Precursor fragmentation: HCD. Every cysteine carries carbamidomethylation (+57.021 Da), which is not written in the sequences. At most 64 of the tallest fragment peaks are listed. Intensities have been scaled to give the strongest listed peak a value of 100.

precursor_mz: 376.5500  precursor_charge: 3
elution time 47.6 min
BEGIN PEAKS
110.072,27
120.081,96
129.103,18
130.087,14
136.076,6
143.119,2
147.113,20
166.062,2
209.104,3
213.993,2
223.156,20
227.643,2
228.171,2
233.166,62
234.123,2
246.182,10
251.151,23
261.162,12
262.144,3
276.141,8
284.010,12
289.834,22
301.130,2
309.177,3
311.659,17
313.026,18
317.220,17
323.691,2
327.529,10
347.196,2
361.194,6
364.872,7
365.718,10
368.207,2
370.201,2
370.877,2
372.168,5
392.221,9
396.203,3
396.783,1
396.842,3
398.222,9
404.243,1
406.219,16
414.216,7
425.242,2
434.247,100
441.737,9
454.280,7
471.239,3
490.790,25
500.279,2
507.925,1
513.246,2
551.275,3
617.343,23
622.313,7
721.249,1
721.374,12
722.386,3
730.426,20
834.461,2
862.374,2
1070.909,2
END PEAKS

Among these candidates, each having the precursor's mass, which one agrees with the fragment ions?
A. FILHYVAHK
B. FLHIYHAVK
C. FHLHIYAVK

B

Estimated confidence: firm, 99%
Peak identities:
110.07 immonium H
120.08 immonium F
129.10 y1-18
130.09 y1-17
136.08 immonium Y
147.11 y1
209.10 int. HA
223.16 int. LH-28
227.64 y4(2+)
228.17 y2-18
233.17 a2
246.18 y2
251.15 int. LH
261.16 b2
289.83 y7(3+)
301.13 int. YH
309.18 y5(2+)
317.22 y3
327.53 y8(3+)
365.72 y6(2+)
370.88 precursor-17(3+)
372.17 int. YHA
398.22 b3
406.22 b6(2+)
414.22 int. HIY
434.25 y7(2+)
441.74 b7(2+)
454.28 y4
471.24 int. YHAV
490.79 y8(2+)
551.28 int. HIYH
617.34 y5
730.43 y6